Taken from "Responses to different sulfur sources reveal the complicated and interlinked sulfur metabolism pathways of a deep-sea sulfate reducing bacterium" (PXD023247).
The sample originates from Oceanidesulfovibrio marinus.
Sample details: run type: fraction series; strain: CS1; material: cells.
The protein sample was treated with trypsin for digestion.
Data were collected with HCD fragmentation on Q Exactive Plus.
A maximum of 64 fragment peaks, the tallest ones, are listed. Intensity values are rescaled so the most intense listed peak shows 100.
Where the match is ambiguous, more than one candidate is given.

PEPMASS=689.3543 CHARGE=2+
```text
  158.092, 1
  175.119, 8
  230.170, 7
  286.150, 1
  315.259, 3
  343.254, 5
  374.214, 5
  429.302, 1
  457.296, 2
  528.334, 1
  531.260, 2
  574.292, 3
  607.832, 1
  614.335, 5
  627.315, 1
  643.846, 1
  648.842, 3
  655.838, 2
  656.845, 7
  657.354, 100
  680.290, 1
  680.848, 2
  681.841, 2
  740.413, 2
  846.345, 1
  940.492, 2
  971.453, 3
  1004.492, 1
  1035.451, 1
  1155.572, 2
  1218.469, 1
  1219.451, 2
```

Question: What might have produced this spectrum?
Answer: (+229.16)-INAM(+15.99)EAEAQR (confidence 99%)

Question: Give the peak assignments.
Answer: 657.354 b4-H2O | 175.119 y1 | 230.170 tag ion | 374.214 y3 | 343.254 b1 | 315.259 a1 | 971.453 y9-CH4SO | 574.292 y5 | 940.492 b7-CH4SO | 457.296 b2 | 740.413 b5-CH4SO | 1004.492 b7 | 429.302 a2 | 286.150 y2-NH3 | 158.092 y1-NH3 | 1035.451 y9 | 528.334 b3

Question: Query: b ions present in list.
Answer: b1, b2, b3 and b7.

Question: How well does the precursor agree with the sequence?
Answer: Against the calculated m/z of 689.3533, the error is +1.4 ppm.